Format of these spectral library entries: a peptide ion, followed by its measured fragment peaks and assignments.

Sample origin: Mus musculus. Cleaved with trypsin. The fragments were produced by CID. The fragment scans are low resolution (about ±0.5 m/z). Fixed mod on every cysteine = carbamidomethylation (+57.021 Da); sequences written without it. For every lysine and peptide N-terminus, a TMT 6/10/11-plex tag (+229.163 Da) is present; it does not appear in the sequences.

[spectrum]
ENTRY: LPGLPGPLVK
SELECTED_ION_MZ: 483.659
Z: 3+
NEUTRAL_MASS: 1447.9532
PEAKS
175.13 ... 2
180.24 ... 2
259.17 ... 1
309.36 ... 3
337.20 ... 4
343.28 ... 22 (b1)
343.88 ... 3
353.34 ... 10
354.23 ... 2
365.28 ... 5
375.32 ... 3
376.37 ... 22 (y1)
377.35 ... 3 (y1 iso1)
382.87 ... 6 (b6^2)
411.49 ... 2
419.76 ... 5
420.45 ... 100 (y6^2)
431.31 ... 4 (b7^2)
438.96 ... 2
464.41 ... 3
465.34 ... 7
473.85 ... 3
474.48 ... 4
475.35 ... 15 (y2)
476.44 ... 2 (y2 iso1)
477.71 ... 8 (prec-H2O^3)
488.04 ... 10 (b8^2)
523.39 ... 1
536.74 ... 3
537.51 ... 53 (b9^2)
538.66 ... 1
588.52 ... 3 (y3)
609.48 ... 6
610.48 ... 79 (b4)
611.46 ... 13 (b4 iso1)
685.58 ... 4 (y4)
742.58 ... 3 (y5)
763.59 ... 2
764.57 ... 14 (b6)
765.51 ... 3 (b6 iso1)
Match confidence: 0.99

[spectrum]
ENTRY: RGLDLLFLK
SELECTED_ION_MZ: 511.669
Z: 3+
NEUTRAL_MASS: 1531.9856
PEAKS
222.11 ... 3
230.24 ... 3
233.10 ... 3
264.69 ... 2
287.24 ... 4
287.94 ... 3
300.26 ... 9
305.21 ... 2
336.29 ... 100 (b4^2)
375.35 ... 3 (y4^2)
376.30 ... 25 (y1)
377.31 ... 2 (y1 iso1)
392.85 ... 18 (b5^2)
435.32 ... 9
448.68 ... 2
449.38 ... 33 (b6^2)
488.54 ... 3
489.45 ... 25 (y2)
490.48 ... 4 (y2 iso1)
493.45 ... 2
502.35 ... 2
505.72 ... 2
522.98 ... 23 (b7^2)
579.50 ... 11 (b8^2)
635.53 ... 2
636.55 ... 25 (y3)
637.41 ... 5 (y3 iso1)
654.49 ... 3 (b4-NH3)
688.62 ... 8
689.62 ... 3
749.62 ... 4 (y4)
767.45 ... 3
784.56 ... 3 (b5)
861.66 ... 2
862.73 ... 26 (y5)
863.73 ... 8 (y5 iso1)
880.61 ... 2 (b6-NH3)
897.65 ... 6 (b6)
898.68 ... 2 (b6 iso1)
1044.81 ... 2 (b7)
Match confidence: 0.99

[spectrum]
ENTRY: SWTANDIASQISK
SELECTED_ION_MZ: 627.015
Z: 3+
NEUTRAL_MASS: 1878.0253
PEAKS
376.29 ... 35 (y1)
396.44 ... 5 (y5^2)
444.00 ... 5
462.61 ... 7
463.38 ... 75 (y2)
464.41 ... 14 (y2 iso1)
509.48 ... 22 (b7^2)
528.45 ... 6
544.88 ... 23 (b8^2)
576.48 ... 20 (y3)
577.52 ... 7 (y3 iso1)
579.52 ... 5 (b9-H2O^2)
588.63 ... 13 (b9^2)
605.85 ... 9
606.46 ... 5
609.37 ... 9
615.42 ... 24
642.29 ... 6
652.32 ... 8 (b10^2)
681.21 ... 6
690.62 ... 8
695.17 ... 10
699.44 ... 6
704.37 ... 5 (y4)
708.85 ... 100 (b11^2)
709.49 ... 57
722.36 ... 5
726.08 ... 5
732.95 ... 7
743.27 ... 7
747.35 ... 6
752.59 ... 46 (b12^2)
763.82 ... 10
779.51 ... 5
807.45 ... 6
862.51 ... 5 (y6)
863.50 ... 5
1017.75 ... 8 (b7)
1018.65 ... 5 (b7 iso1)
1088.70 ... 5 (b8)
Match confidence: 0.99

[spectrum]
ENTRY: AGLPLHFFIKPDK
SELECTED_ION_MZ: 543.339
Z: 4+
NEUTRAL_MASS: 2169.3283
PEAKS
284.44 ... 2
285.16 ... 4
376.35 ... 12 (y1)
377.25 ... 2 (y1 iso1)
395.88 ... 17
409.93 ... 70 (b6^2)
410.86 ... 2
425.30 ... 62
444.24 ... 2
452.02 ... 6
469.38 ... 6
471.35 ... 11 (b3)
472.33 ... 3 (b3 iso1)
473.46 ... 18 (y4^2 or y2-H2O)
483.48 ... 34 (b7^2)
497.50 ... 18 (y8^3)
525.46 ... 5
528.53 ... 58 (b10^3)
529.21 ... 7
529.99 ... 23 (y5^2)
530.76 ... 3
557.04 ... 6 (b8^2)
588.45 ... 29 (y3)
589.33 ... 8 (y3 iso1)
599.25 ... 9 (b12^3 or y11-H2O^3)
603.57 ... 70 (y6^2)
604.51 ... 12
613.43 ... 3 (b9^2)
618.61 ... 4
647.78 ... 3
653.62 ... 5
672.55 ... 9
677.11 ... 100 (y7^2)
677.99 ... 22
680.71 ... 4
681.52 ... 52 (b5)
682.52 ... 12 (b5 iso1)
745.82 ... 16 (y8^2)
765.69 ... 4
818.89 ... 2
Match confidence: 0.99

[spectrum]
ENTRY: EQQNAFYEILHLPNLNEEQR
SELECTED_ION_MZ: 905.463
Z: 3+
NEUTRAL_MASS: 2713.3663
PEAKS
474.33 ... 5 (b6^2)
556.02 ... 10 (b7^2)
620.50 ... 11 (b8^2)
677.11 ... 9 (b9^2)
788.13 ... 12
800.53 ... 10 (b5)
801.87 ... 34 (b11^2)
802.56 ... 33
835.90 ... 5
845.05 ... 9
858.78 ... 50 (b12^2)
859.54 ... 5
890.56 ... 9
892.34 ... 12
893.20 ... 12
940.97 ... 6
947.59 ... 19 (b6)
948.58 ... 7 (b6 iso1)
981.85 ... 5
999.60 ... 100 (y8)
1000.56 ... 52 (y8 iso1)
1001.69 ... 10
1021.42 ... 5
1077.78 ... 7 (b16^2)
1110.65 ... 7 (b7)
1112.69 ... 21 (y9)
1113.67 ... 14 (y9 iso1)
1114.71 ... 5
1142.85 ... 5
1207.16 ... 13
1234.48 ... 5
1239.71 ... 12 (b8)
1240.84 ... 12
1249.73 ... 25 (y10)
1250.82 ... 9 (y10 iso1)
1352.79 ... 6 (b9)
1353.84 ... 9
1363.95 ... 5
1465.95 ... 23 (b10)
1466.93 ... 17 (b10 iso1)
Match confidence: 0.99

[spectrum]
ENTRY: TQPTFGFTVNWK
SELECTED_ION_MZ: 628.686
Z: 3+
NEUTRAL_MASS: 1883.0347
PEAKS
376.27 ... 60 (y1)
377.25 ... 8 (y1 iso1)
433.36 ... 24
459.25 ... 8 (b2)
491.13 ... 10
503.39 ... 9
504.77 ... 8 (b7^2)
532.42 ... 6
541.07 ... 6 (y7^2)
546.41 ... 15 (b8-H2O^2)
555.49 ... 19 (b8^2)
562.41 ... 41 (y2)
586.23 ... 16
595.11 ... 13
596.08 ... 100 (b9-H2O^2)
598.30 ... 8
604.88 ... 15 (b9^2)
607.94 ... 8
610.38 ... 12
612.01 ... 13
617.12 ... 63
619.44 ... 7
620.18 ... 7
623.16 ... 90 (prec-H2O^3)
623.88 ... 13
652.87 ... 7 (b10-H2O^2)
662.05 ... 10 (b10^2)
676.47 ... 84 (y3)
677.54 ... 12 (y3 iso1)
695.53 ... 13
709.22 ... 7
712.66 ... 6
725.92 ... 27
726.54 ... 27
741.44 ... 5
754.82 ... 54 (b11^2)
755.50 ... 32
775.59 ... 9 (y4)
804.67 ... 7 (b5)
876.60 ... 5 (y5)
Match confidence: 0.99